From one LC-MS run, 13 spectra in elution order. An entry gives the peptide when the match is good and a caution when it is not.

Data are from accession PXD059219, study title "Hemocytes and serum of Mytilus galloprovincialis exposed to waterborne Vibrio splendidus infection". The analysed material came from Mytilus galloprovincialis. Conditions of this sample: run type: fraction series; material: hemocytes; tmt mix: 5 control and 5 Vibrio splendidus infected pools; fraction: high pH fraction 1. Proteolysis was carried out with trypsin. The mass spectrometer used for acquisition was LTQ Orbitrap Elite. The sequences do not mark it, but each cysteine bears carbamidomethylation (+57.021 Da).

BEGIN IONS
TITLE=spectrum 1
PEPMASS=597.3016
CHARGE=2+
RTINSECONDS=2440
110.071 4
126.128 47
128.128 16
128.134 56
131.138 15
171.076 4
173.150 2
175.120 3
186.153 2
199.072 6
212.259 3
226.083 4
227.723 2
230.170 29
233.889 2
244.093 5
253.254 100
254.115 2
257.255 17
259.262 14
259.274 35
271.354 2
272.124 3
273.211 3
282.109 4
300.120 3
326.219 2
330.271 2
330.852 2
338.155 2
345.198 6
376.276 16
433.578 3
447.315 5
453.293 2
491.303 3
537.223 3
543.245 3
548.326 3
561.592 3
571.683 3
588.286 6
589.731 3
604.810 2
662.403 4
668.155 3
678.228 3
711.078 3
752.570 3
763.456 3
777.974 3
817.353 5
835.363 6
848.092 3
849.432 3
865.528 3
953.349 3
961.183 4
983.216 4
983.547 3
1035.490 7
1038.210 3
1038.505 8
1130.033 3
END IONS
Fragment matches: none
Leading candidate: no peptide assigned

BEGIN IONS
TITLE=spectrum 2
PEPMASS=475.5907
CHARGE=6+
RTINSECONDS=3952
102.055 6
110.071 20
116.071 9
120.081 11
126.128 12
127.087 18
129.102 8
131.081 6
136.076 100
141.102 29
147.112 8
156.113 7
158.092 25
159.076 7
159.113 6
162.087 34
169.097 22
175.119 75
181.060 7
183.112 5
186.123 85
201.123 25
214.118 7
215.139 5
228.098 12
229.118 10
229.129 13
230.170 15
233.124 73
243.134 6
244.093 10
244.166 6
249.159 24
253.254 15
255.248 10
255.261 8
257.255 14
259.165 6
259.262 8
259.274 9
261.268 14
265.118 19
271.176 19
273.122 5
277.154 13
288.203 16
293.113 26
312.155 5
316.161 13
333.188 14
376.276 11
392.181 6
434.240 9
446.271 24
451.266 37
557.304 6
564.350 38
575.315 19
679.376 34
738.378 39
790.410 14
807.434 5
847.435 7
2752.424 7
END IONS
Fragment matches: none
Leading candidate: none found

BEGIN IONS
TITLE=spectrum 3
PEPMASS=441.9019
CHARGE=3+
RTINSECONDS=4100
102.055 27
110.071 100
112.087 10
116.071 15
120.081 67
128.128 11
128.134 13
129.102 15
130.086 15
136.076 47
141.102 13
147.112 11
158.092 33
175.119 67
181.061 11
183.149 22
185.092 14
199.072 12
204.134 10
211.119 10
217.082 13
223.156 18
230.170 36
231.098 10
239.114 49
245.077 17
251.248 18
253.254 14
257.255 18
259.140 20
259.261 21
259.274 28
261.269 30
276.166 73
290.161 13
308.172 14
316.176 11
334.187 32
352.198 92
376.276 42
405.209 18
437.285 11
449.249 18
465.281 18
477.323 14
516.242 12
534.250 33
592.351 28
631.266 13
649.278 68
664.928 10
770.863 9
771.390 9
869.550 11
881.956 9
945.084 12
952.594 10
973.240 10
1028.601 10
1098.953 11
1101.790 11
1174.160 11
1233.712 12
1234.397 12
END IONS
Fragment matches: [(175.119, "y(1) +R"), (276.166, "y(2) +T"), (405.209, "y(3) +E"), (534.250, "y(4) +E"), (649.278, "y(5) +D"), (352.198, "b(3) +LTH"), (465.281, "b(4) +I"), (158.092, "y(1)-NH3"), (259.140, "y(2)-NH3"), (516.242, "y(4)-H2O"), (631.266, "y(5)-H2O"), (334.187, "b(3)-H2O"), (437.285, "a(4)"), (449.249, "int(THIP)"), (102.055, "Imm-E"), (110.071, "Imm-H"), (112.087, "Imm-R-NH3")]
Leading candidate: LTHIPIDEETR
Est. probability: 0.99
Modified residues: none
Precursor error: +0.6 ppm
Cleavages seen: 7 of 10
Organism: Mytilus galloprovincialis
Stretches of unproven order: L1-H3, P5-I6

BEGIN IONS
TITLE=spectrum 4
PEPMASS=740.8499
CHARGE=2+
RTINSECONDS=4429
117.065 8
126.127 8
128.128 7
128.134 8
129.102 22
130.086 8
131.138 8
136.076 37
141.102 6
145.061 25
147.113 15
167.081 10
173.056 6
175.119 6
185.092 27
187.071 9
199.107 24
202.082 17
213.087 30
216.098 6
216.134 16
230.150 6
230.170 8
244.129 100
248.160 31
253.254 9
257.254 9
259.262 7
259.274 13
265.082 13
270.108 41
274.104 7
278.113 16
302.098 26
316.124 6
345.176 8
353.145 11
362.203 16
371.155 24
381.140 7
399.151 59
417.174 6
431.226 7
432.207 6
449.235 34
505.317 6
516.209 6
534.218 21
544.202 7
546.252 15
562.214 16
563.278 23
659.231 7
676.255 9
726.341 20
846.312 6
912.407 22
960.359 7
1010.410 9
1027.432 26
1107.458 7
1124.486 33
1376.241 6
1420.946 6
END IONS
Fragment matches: [(147.113, "y(1) +K"), (248.160, "y(2) +T"), (362.203, "y(3) +N"), (449.235, "y(4) +S"), (912.407, "y(8)"), (1027.432, "y(9) +D"), (1124.486, "y(10) +P"), (145.061, "b(2) +SG"), (244.129, "b(3) +V"), (129.102, "y(1)-H2O"), (130.086, "y(1)-NH3"), (230.150, "y(2)-H2O"), (345.176, "y(3)-NH3"), (431.226, "y(4)-H2O"), (432.207, "y(4)-NH3"), (546.252, "y(5)-H2O"), (1010.410, "y(9)-NH3"), (1107.458, "y(10)-NH3"), (117.065, "a(2)"), (216.134, "a(3)"), (173.056, "int(DG)"), (185.092, "int(PD-CO)"), (202.082, "int(SN)"), (213.087, "int(PD)"), (216.098, "int(NT)"), (270.108, "int(PDG)"), (676.255, "int(PDGQYD)"), (136.076, "Imm-Y")]
Leading candidate: SGVLPDGQYDSNTK
Est. probability: 0.99
Modified residues: none
Precursor error: +0.7 ppm
Cleavages seen: 9 of 13
Organism: Mytilus galloprovincialis
Stretches of unproven order: S1-G2, G7-D10

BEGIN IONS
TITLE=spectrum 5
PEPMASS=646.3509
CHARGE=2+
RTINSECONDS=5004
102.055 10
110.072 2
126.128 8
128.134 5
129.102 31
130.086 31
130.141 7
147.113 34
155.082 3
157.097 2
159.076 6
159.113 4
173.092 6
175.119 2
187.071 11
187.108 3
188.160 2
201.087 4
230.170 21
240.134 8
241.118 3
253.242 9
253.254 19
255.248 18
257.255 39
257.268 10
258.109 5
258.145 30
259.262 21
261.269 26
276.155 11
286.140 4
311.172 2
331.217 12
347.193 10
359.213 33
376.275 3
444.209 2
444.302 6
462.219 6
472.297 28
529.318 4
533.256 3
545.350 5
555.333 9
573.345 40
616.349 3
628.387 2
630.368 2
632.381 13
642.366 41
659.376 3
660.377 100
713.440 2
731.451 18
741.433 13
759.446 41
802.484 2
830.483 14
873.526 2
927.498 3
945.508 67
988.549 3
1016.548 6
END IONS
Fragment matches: [(147.113, "y(1) +K"), (276.155, "y(2) +E"), (347.193, "y(3) +A"), (462.219, "y(4) +D"), (630.368, "b(5)"), (830.483, "b(7) +LS"), (945.508, "b(8) +D"), (1016.548, "b(9) +A"), (129.102, "y(1)-H2O"), (130.086, "y(1)-NH3"), (258.145, "y(2)-H2O"), (444.209, "y(4)-H2O"), (927.498, "b(8)-H2O"), (802.484, "a(7)"), (988.549, "a(9)"), (102.055, "Imm-E")]
Leading candidate: KLEKMLSDAEK
Est. probability: 0.60
Alternatives: KELKMLSDAEK (confidence 0.10)
These differ by one swap of neighbours.

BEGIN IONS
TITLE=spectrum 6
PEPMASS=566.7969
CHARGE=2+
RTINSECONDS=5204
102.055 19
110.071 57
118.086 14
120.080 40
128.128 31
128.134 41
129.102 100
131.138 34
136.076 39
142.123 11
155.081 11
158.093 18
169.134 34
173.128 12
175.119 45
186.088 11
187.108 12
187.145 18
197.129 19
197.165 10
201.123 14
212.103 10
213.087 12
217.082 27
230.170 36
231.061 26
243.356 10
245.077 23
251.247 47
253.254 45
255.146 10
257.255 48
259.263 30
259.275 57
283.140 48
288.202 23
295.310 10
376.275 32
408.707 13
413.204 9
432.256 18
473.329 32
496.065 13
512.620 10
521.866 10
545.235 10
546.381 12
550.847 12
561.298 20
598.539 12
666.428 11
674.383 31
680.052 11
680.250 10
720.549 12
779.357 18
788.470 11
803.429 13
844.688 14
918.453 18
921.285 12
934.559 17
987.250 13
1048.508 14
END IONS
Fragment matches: [(175.119, "y(1) +R"), (288.202, "y(2) +L"), (432.256, "y(4) +GS"), (561.298, "y(5) +E"), (674.383, "y(6) +L"), (803.429, "y(7) +E"), (918.453, "y(8) +D"), (158.093, "y(1)-NH3"), (197.129, "b(2)-H2O"), (187.145, "a(2)"), (102.055, "Imm-E")]
Leading candidate: LTDELEGSLR
Est. probability: 0.98
Modified residues: none
Precursor error: +1.8 ppm
Cleavages seen: 7 of 9
Organism: Mytilus galloprovincialis
Stretches of unproven order: L1-T2, G7-S8

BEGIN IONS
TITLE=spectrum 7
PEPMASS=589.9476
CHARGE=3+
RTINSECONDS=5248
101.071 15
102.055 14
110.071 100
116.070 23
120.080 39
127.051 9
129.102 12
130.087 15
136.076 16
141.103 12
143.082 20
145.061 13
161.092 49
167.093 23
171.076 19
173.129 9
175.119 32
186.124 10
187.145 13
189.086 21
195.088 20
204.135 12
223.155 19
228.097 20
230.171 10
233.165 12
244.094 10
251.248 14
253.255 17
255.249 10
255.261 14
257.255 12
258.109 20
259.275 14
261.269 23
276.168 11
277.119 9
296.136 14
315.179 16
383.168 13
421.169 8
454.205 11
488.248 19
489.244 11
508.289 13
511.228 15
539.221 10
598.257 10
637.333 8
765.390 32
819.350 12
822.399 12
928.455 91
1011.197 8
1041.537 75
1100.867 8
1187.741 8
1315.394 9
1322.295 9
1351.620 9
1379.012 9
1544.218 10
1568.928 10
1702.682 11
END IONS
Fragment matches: [(175.119, "y(1) +R"), (508.289, "y(4) +FVS"), (637.333, "y(5) +E"), (765.390, "y(7) +GA"), (928.455, "y(8) +Y"), (1041.537, "y(9) +I"), (189.086, "b(2) +TS"), (171.076, "b(2)-H2O"), (228.097, "b(3)-H2O"), (161.092, "a(2)"), (127.051, "int(SG-H2O)"), (145.061, "int(SG)"), (167.093, "int(GH-CO)"), (195.088, "int(GH)"), (244.094, "int(GAD)"), (258.109, "int(GAE)"), (277.119, "int(EF)"), (296.136, "int(TGH)"), (421.169, "int(YGAE)"), (102.055, "Imm-E"), (110.071, "Imm-H"), (120.080, "Imm-F"), (136.076, "Imm-Y")]
Leading candidate: TSGADTGHIYGAEFVSR
Est. probability: 0.90
Modified residues: none
Precursor error: -0.8 ppm
Cleavages seen: 7 of 16
Organism: Mytilus galloprovincialis
Stretches of unproven order: T1-S2, G3-H8, G11-A12, F14-S16

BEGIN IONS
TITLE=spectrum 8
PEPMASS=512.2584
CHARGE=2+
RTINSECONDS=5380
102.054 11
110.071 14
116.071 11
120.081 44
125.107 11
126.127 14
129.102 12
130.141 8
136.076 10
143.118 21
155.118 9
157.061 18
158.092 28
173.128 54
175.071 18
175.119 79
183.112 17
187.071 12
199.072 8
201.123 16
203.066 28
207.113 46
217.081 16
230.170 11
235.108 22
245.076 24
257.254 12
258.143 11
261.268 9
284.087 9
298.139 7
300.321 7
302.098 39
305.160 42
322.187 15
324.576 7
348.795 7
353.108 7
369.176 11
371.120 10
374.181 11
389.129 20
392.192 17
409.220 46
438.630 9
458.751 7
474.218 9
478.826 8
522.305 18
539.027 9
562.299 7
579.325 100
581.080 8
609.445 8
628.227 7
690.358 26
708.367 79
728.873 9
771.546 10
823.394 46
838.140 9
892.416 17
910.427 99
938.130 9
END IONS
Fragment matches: [(175.119, "y(1) +R"), (322.187, "y(2) +F"), (409.220, "y(3) +S"), (522.305, "y(4) +L"), (579.325, "y(5) +G"), (708.367, "y(6) +E"), (823.394, "y(7) +D"), (910.427, "y(8) +S"), (201.123, "b(2) +LS"), (158.092, "y(1)-NH3"), (305.160, "y(2)-NH3"), (392.192, "y(3)-NH3"), (562.299, "y(5)-NH3"), (690.358, "y(6)-H2O"), (892.416, "y(8)-H2O"), (183.112, "b(2)-H2O"), (298.139, "b(3)-H2O"), (173.128, "a(2)"), (175.071, "int(SD-CO)"), (187.071, "int(EG)"), (203.066, "int(SD)"), (207.113, "int(SF-CO)"), (217.081, "int(DE-CO)"), (235.108, "int(SF)"), (245.076, "int(DE)"), (258.143, "int(GLS)"), (284.087, "int(DEG-H2O)"), (302.098, "int(DEG)"), (389.129, "int(SDEG)"), (102.054, "Imm-E"), (120.081, "Imm-F")]
Leading candidate: LSDEGLSFR
Est. probability: 0.99
Modified residues: none
Precursor error: -1.0 ppm
Cleavages seen: 8 of 8
Organism: Mytilus galloprovincialis
Stretches of unproven order: none

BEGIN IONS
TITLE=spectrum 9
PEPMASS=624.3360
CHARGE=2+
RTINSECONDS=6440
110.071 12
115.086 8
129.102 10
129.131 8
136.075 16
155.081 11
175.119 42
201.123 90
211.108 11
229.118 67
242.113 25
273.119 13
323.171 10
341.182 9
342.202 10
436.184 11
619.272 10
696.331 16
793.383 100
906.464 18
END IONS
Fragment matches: [(175.119, "y(1) +R"), (696.331, "y(6)"), (793.383, "y(7) +P"), (906.464, "y(8) +I"), (229.118, "b(2) +EV"), (342.202, "b(3) +L"), (273.119, "y(2)-NH3"), (436.184, "y(3)-NH3"), (211.108, "b(2)-H2O"), (201.123, "a(2)"), (155.081, "int(PG)"), (242.113, "int(PGS)"), (341.182, "int(PGSV)"), (619.272, "int(PGSVYD)"), (136.075, "Imm-Y")]
Leading candidate: EVLIPGSVYDR
Est. probability: 0.90
Modified residues: none
Precursor error: +1.4 ppm
Cleavages seen: 5 of 10
Organism: Mytilus galloprovincialis
Stretches of unproven order: E1-V2, G6-D10

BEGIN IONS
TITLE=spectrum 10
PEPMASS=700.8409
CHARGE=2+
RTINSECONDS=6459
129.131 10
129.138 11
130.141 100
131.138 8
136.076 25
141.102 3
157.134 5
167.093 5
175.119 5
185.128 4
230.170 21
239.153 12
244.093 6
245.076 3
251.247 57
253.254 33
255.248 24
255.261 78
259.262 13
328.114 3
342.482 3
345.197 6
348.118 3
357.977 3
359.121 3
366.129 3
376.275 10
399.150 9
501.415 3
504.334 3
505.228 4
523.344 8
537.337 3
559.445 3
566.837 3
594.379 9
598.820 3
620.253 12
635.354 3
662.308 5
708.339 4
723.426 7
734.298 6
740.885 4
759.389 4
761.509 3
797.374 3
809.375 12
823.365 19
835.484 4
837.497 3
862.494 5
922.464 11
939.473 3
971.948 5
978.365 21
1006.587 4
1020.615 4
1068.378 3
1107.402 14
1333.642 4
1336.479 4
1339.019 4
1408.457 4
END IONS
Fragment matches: [(175.119, "y(1) +R"), (662.308, "y(5)"), (809.375, "y(6) +F"), (922.464, "y(7) +L"), (366.129, "b(3) +YSD"), (348.118, "b(3)-H2O"), (136.076, "Imm-Y")]
Leading candidate: YSDILFTEQER
Est. probability: 0.70

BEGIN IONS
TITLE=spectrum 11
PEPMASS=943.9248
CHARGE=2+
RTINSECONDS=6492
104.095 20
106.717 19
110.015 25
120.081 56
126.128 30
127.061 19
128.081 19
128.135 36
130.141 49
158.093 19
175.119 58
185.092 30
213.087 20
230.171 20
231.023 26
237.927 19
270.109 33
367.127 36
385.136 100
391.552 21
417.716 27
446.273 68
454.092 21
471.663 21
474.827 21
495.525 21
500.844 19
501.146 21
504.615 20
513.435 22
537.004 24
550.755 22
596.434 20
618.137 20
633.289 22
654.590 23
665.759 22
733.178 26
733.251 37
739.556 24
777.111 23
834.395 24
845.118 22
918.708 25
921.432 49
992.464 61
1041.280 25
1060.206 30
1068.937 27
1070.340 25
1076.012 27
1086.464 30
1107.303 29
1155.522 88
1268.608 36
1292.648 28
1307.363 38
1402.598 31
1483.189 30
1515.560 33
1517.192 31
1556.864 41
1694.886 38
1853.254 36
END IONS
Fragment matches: [(175.119, "y(1) +R"), (446.273, "y(4) +GTL"), (834.395, "y(8)"), (921.432, "y(9) +S"), (992.464, "y(10) +A"), (1155.522, "y(11) +Y"), (1268.608, "y(12) +L"), (158.093, "y(1)-NH3"), (270.109, "int(PDG)"), (385.136, "int(PDGD)"), (120.081, "Imm-F")]
Leading candidate: FSPDGDLYASGSEDGTLR
Est. probability: 0.90
Modified residues: none
Precursor error: +1.1 ppm
Cleavages seen: 7 of 17
Organism: Mytilus galloprovincialis
Stretches of unproven order: F1-D6, G11-D14, G15-L17

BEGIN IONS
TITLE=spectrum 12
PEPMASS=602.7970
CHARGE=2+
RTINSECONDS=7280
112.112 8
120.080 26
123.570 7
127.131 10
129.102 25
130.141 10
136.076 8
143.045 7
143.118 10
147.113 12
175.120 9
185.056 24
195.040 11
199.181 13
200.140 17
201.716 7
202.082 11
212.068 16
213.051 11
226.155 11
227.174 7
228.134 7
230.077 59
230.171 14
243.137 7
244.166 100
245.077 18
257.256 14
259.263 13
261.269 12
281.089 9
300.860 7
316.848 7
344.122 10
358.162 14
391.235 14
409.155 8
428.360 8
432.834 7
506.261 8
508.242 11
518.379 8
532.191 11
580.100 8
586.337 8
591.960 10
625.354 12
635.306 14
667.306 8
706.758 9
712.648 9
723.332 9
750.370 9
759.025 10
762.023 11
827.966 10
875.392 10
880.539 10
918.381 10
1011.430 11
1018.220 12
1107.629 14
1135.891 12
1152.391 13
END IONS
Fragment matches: [(147.113, "y(1) +K"), (244.166, "y(2) +P"), (391.235, "y(3) +F"), (506.261, "y(4) +D"), (635.306, "y(5) +E"), (230.077, "b(2) +DN"), (344.122, "b(3) +N"), (129.102, "y(1)-H2O"), (226.155, "y(2)-H2O"), (212.068, "b(2)-H2O"), (213.051, "b(2)-NH3"), (202.082, "a(2)"), (358.162, "int(IED)"), (120.080, "Imm-F")]
Leading candidate: DNNLIEDFPK
Est. probability: 0.98
Modified residues: none
Precursor error: +1.9 ppm
Cleavages seen: 7 of 9
Organism: Mytilus galloprovincialis
Stretches of unproven order: D1-N2

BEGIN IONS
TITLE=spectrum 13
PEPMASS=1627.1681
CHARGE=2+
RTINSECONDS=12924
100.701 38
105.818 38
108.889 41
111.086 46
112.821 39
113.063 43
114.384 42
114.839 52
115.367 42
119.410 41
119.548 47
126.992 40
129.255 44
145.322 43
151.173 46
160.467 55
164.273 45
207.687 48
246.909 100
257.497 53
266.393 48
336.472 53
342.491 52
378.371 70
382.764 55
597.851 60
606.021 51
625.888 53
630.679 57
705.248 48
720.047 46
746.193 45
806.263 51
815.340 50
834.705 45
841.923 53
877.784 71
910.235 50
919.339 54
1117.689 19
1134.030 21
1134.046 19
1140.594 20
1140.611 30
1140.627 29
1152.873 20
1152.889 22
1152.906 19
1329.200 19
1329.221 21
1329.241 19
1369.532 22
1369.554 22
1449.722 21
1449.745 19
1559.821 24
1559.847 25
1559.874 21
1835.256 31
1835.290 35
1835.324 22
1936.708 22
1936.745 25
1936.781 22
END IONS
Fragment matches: none
Leading candidate: no confident match